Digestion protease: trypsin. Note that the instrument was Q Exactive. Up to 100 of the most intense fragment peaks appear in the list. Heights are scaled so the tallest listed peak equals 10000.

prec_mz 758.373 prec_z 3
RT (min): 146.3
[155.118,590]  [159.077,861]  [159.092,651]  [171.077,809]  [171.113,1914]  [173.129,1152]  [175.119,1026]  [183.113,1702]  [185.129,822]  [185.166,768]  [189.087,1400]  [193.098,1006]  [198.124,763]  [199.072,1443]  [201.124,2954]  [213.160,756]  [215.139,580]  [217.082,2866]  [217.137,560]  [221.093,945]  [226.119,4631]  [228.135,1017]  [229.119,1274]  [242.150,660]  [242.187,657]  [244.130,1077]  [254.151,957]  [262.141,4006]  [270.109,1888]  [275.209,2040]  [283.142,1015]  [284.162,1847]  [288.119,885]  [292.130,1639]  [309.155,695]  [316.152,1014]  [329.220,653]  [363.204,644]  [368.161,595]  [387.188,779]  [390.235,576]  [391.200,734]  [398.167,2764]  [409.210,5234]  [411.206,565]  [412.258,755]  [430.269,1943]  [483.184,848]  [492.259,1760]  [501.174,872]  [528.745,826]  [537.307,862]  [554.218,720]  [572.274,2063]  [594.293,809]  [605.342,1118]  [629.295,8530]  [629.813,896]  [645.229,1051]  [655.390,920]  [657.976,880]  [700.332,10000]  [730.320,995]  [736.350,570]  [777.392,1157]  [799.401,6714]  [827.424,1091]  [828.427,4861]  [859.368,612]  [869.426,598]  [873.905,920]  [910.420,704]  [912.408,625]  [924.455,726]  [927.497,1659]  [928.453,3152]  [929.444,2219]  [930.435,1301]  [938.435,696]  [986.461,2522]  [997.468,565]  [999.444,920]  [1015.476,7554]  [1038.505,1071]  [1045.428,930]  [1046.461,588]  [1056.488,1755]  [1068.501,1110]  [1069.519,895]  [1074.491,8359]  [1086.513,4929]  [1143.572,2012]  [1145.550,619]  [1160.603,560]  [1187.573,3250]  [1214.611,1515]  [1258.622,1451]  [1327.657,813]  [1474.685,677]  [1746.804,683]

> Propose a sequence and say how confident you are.
KLSTPQGDCSGLASEVAGYFDK 99%

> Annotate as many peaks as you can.
262.141 = y2 | 409.210 = y3 | 572.274 = y4 | 629.295 = y5 | 700.332 = y6 | 799.401 = y7 | 928.453 = y8 | 1015.476 = y9 | 1086.513 = y10 | 242.187 = b2 | 329.220 = b3 | 430.269 = b4 | 827.424 = b8 | 930.435 = b9 | 1074.491 = b11 | 1187.573 = b12 | 594.293 = b12++ | 1258.622 = b13 | 629.813 = b13++ | 1474.685 = b15 | 244.130 = y2-H2O | 391.200 = y3-H2O | 997.468 = y9-H2O | 1068.501 = y10-H2O | 412.258 = b4-H2O | 1056.488 = b11-H2O | 528.745 = b11-H2O++ | 159.077 = internal AS | 171.077 = internal ST-H2O | 171.113 = internal GL | 173.129 = internal LS-CO | 183.113 = internal LS-H2O | 185.129 = internal LA | 189.087 = internal ST | 193.098 = internal GY-CO | 198.124 = internal PQ-CO | 199.072 = internal SE-H2O | 201.124 = internal LS | 217.082 = internal SE | 221.093 = internal GY | 226.119 = internal PQ | 228.135 = internal VAG | 229.119 = internal EV | 242.150 = internal GLA | 270.109 = internal ASE-H2O | 283.142 = internal PQG | 288.119 = internal ASE | 292.130 = internal AGY | 316.152 = internal SEV | 368.161 = internal GYF | 387.188 = internal ASEV | 398.167 = internal PQGD

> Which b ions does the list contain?
b2, b3, b4, b8, b9, b11, b12, b13 and b15.

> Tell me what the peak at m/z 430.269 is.
m/z 430.269 is due to b4, that is, the first 4 residues (KLST), charge 1+.